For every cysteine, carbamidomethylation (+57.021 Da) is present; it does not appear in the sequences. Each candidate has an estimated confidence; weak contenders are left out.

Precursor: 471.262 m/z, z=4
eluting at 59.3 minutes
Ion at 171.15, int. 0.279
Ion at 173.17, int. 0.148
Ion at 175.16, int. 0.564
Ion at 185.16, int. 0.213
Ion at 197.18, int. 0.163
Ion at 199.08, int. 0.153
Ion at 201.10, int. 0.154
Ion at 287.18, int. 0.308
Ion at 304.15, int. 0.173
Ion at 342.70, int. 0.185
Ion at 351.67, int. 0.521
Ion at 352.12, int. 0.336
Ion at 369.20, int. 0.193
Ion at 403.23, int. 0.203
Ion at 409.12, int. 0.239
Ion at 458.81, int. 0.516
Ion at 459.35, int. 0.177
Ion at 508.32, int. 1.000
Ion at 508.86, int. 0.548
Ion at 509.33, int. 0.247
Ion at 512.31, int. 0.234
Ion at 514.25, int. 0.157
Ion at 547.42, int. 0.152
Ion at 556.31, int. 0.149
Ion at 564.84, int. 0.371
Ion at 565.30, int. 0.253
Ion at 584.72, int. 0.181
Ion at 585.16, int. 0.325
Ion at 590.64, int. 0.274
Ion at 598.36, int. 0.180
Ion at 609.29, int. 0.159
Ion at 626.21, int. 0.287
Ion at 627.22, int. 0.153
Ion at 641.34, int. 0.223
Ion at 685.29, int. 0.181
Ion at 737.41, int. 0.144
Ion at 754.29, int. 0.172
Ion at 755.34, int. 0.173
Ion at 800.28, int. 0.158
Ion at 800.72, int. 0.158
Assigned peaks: 175.16 y1 +R; 304.15 y2 +E; 351.67 y5(2+) +EIR; 458.81 y7(2+) +VD; 508.32 y8(2+) +V; 564.84 y9(2+) +I; 512.31 b4; 626.21 b5 +N; 754.29 b6 +Q; 609.29 b5-NH3; 737.41 b6-NH3; 598.36 a5; 287.18 y4(2+) or y2-NH3; 590.64 y14(3+) or b10(2+); 627.22 b5 13C
Candidates, best first: {"LNRQNQIVVDEIRER": "99%"}
Chemical formula: C78H136N28O26; Monoisotopic mass: 1881.0181 Da; Share of listed intensity explained: 49%; Cleavages seen: 8 of 14; Taxon: Mus musculus; Observed mass: 1881.019 Da; Stretches of unproven order: L1-Q4, V9-D10, E11-R13

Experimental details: The sample originates from Mus musculus. Digestion was done with trypsin. Fragment tolerance: 0.5 m/z.